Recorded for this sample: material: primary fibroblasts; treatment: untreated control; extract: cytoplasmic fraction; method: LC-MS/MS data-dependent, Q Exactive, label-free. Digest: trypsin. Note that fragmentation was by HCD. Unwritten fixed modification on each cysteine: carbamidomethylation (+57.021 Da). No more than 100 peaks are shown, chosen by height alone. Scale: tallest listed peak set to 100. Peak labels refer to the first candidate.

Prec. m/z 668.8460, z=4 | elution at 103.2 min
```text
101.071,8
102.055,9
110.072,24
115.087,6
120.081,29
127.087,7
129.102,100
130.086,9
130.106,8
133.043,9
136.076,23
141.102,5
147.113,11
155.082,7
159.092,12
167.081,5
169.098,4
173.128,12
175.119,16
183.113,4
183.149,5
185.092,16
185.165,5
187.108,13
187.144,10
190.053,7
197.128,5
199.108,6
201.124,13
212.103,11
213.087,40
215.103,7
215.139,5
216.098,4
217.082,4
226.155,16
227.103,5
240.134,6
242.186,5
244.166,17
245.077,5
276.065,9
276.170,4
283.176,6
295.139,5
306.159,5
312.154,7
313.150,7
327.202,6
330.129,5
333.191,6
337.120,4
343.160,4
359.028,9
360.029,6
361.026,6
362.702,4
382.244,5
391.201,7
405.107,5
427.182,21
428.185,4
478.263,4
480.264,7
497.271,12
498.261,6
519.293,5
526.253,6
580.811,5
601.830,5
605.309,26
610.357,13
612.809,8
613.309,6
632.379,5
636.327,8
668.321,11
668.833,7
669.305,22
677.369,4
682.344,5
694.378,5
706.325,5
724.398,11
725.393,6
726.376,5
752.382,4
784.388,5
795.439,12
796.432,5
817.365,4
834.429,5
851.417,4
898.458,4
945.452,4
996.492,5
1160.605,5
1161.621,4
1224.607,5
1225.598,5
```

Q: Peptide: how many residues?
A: The peptide has 24 residues.

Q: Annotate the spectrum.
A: 147.113 (y1 +K); 244.166 (y2 +P); 391.201 (y3 +M[+15.9949]); 519.293 (y4 +K); 632.379 (y5 +L); 478.263 (y7++ +WH); 1224.607 (y10 +GPD); 612.809 (y10++); 726.376 (y12++ +VQ); 155.082 (b2 +GP); 283.176 (b3 +K); 382.244 (b4 +V); 497.271 (b5 +D); 610.357 (b6 +I); 724.398 (b7 +N); 362.702 (b7++); 795.439 (b8 +A); 129.102 (y1-H2O); 130.086 (y1-NH3); 226.155 (y2-H2O); 327.202 (y3-CH4SO); 580.811 (y10-CH4SO++); 694.378 (y12-CH4SO++); 183.113 (b4-NH3++); 240.134 (b5-H2O++); 127.087 (a2); 312.154 (int. PDV); 330.129 (int. DVD); 343.160 (int. DIN); 427.182 (int. PDVD); 526.253 (int. PDVDV); 101.071 (Imm-Q); 110.072 (Imm-H); 159.092 (Imm-W); 130.106 (y1-H2O isotope); 428.185 (int. PDVD isotope); 613.309 (y10++ isotope)

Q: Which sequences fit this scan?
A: GPKVDINAPDVDVQGPDWHLKM[+15.9949]PK, confident, 99%

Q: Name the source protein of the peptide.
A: Neuroblast differentiation-associated protein AHNAK (AHNAK, Q09666), residues 3129 to 3152.

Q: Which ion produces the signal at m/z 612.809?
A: m/z 612.809 is y10++: the last 10 residues (GPDWHLKMPK), charge 2+.